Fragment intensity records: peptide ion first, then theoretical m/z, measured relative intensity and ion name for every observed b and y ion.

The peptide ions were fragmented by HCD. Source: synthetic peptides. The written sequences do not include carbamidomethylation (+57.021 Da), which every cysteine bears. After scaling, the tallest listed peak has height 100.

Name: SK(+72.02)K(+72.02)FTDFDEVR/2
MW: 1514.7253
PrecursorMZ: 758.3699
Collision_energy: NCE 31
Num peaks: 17
175.119 100 y1
274.187 18 y2
288.155 53 b2
333.166 4 y5++
403.230 29 y3
441.204 10 y7++
488.271 61 b3
518.257 18 y4
614.796 3 y9++
665.325 29 y5
714.854 8 y10++
736.388 1 b5
780.352 12 y6
881.400 50 y7
1028.468 97 y8
1113.510 2 b8
1228.584 83 y9

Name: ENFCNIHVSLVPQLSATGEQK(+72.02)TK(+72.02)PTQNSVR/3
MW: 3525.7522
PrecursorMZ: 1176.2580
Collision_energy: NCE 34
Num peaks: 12
175.119 23 y1
244.093 6 b2
274.187 5 y2
361.219 6 y3
475.262 6 y4
501.272 4 y8++
603.321 5 y5
801.421 100 y7
1001.537 19 y8
1102.585 28 y9
1302.701 13 y10
1430.760 5 y11

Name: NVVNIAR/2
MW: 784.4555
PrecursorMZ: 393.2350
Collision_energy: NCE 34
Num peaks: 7
175.119 82 y1
246.156 1 y2
313.187 15 b3
359.240 100 y3
427.230 3 b4
473.283 2 y4
671.420 68 y6

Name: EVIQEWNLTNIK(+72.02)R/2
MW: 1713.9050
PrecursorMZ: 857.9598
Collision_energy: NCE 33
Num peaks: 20
175.119 37 y1
229.118 58 b2
342.202 9 b3
375.235 22 y2
470.261 7 b4
488.319 12 y3
599.304 8 b5
602.362 27 y4
703.410 60 y5
785.383 2 b6
816.494 38 y6
899.426 2 b7
930.537 76 y7
1012.510 2 b8
1113.557 9 b9
1116.616 100 y8
1245.659 75 y9
1340.684 2 b11
1373.717 41 y10
1486.801 11 y11

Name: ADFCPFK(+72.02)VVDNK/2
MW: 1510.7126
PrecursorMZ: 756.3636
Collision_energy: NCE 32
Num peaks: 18
147.113 59 y1
187.071 40 b2
261.156 48 y2
334.140 41 b3
376.183 27 y3
387.721 2 y6++
461.256 1 y7++
475.251 38 y4
509.782 6 y8++
574.320 24 y5
591.223 2 b5
720.845 2 y11++
774.436 27 y6
921.504 14 y7
938.408 3 b7
1018.557 100 y8
1325.656 3 y10
1365.614 1 b11

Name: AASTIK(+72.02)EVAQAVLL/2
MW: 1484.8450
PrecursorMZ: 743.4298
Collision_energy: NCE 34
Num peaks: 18
132.102 7 y1
143.081 20 b2
230.114 8 b3
245.186 100 y2
331.161 7 b4
344.254 2 y3
387.206 4 b7++
436.740 18 b8++
444.245 17 b5
472.258 34 b9++
536.288 11 b10++
571.806 7 b11++
644.361 21 b6
773.404 38 b7
872.472 70 b8
943.509 45 b9
1071.568 33 b10
1142.605 66 b11

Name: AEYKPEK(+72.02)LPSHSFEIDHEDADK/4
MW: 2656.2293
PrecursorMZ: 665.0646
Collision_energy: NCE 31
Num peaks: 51
147.113 86 y1
201.087 67 b2
262.140 11 y2
277.116 3 y7+++
333.177 28 y3
357.656 35 y6++
364.150 17 b3
415.170 5 y7++
448.204 23 y4
459.732 22 b7++
471.712 8 y8++
480.577 2 b12+++
481.544 14 y12+++
510.555 4 y13+++
516.274 2 b8++
536.233 3 y9++
542.906 23 y14+++
577.246 24 y5
580.601 9 y15+++
608.316 16 b10++
609.767 1 y10++
653.283 10 y11++
676.846 2 b11++
690.320 8 y17+++
714.305 29 y6
720.362 9 b12++
721.813 21 y12++
722.671 100 y18+++
765.369 46 y19+++
775.694 6 b19+++
793.896 3 b13++
799.373 17 b20+++
813.855 70 y14++
819.724 14 y20+++
829.332 25 y7
837.715 9 b21+++
858.417 10 b14++
870.397 7 y15++
914.959 1 b15++
918.457 28 b7
942.416 16 y8
970.455 11 y16++
972.473 20 b16++
1031.541 11 b8
1071.459 17 y9
1083.503 22 y18++
1215.626 3 b10
1218.527 5 y10
1305.559 8 y11
1529.650 1 y13
1626.703 1 y14

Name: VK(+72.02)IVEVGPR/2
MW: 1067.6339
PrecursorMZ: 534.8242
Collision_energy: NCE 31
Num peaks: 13
175.119 8 y1
300.192 62 b2
329.193 11 y3
413.276 12 b3
428.262 15 y4
485.290 9 y8++
512.344 1 b4
557.304 22 y5
641.387 2 b5
656.373 53 y6
740.455 1 b6
769.457 100 y7
969.573 10 y8

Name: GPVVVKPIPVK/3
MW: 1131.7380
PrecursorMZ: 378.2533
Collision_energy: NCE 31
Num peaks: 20
147.113 70 y1
155.081 84 b2
246.181 4 y2
254.150 20 b3
277.189 19 y5++
341.237 32 y6++
343.234 100 y3
353.218 15 b4
390.771 2 y7++
440.305 22 y8++
456.318 5 y4
489.839 45 y9++
538.366 4 y10++
553.371 55 y5
580.382 2 b6
681.466 20 y6
780.534 16 y7
790.519 4 b8
879.603 2 y8
978.671 1 y9

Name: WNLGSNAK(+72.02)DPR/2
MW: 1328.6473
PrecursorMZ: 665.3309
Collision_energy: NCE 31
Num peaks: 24
175.119 5 y1
272.172 100 y2
301.130 25 b2
387.199 3 y3
414.214 3 b3
430.217 1 y7++
458.728 1 y8++
471.235 1 b4
515.270 1 y9++
558.267 1 b5
572.291 1 y10++
578.275 1 b10++
587.315 5 y4
658.352 5 y5
672.310 1 b6
743.347 1 b7
772.395 4 y6
859.427 7 y7
916.448 29 y8
943.463 1 b8
1029.532 17 y9
1058.490 2 b9
1143.575 7 y10
1155.543 1 b10

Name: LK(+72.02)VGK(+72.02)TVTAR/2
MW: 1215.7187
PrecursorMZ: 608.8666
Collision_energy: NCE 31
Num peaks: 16
175.119 37 y1
314.207 94 b2
347.204 7 y3
374.222 3 y6++
402.732 2 y7++
413.276 13 b3
446.272 6 y4
452.267 1 y8++
547.320 15 y5
552.325 16 y9++
670.413 3 b5
747.436 3 y6
804.457 74 y7
870.529 1 b7
903.526 100 y8
1103.642 6 y9